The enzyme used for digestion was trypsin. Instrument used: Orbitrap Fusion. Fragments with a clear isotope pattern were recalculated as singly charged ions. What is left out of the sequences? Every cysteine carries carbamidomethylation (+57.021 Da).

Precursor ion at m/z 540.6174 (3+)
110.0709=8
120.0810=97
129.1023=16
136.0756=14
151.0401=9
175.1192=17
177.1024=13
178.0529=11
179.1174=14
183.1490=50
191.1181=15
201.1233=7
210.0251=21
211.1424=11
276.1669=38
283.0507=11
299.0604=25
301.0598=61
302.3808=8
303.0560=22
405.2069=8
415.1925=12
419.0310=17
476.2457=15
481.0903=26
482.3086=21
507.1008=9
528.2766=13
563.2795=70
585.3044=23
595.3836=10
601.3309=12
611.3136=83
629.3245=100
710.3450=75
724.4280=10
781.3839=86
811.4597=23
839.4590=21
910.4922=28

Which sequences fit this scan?
REELTPIAFSAETR
Estimated confidence: 0.99
Alternative assignments: none

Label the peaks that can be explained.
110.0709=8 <unknown>
120.0810=97 <immonium F>
129.1023=16 <unknown>
136.0756=14 <unknown>
151.0401=9 <unknown>
175.1192=17 <y1+>
177.1024=13 <unknown>
178.0529=11 <unknown>
179.1174=14 <unknown>
183.1490=50 <internal-PI-CO>
191.1181=15 <unknown>
201.1233=7 <unknown>
210.0251=21 <unknown>
211.1424=11 <internal-PI>
276.1669=38 <y2+>
283.0507=11 <unknown>
299.0604=25 <unknown>
301.0598=61 <unknown>
302.3808=8 <unknown>
303.0560=22 <unknown>
405.2069=8 <y3+>
415.1925=12 <b3+>
419.0310=17 <unknown>
476.2457=15 <y4+>
481.0903=26 <unknown>
482.3086=21 <unknown>
507.1008=9 <unknown>
528.2766=13 <b4+>
563.2795=70 <y5+>
585.3044=23 <unknown>
595.3836=10 <unknown>
601.3309=12 <a5+>
611.3136=83 <b5-H2O+>
629.3245=100 <b5+>
710.3450=75 <y6+>
724.4280=10 <unknown>
781.3839=86 <y7+>
811.4597=23 <unknown>
839.4590=21 <b7+>
910.4922=28 <b8+>

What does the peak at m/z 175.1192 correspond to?
m/z 175.1192 represents y1+, namely the last residue (R), charge 1+.

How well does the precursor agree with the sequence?
The calculated m/z equals 540.6178; accordingly, the error equals -0.7 ppm.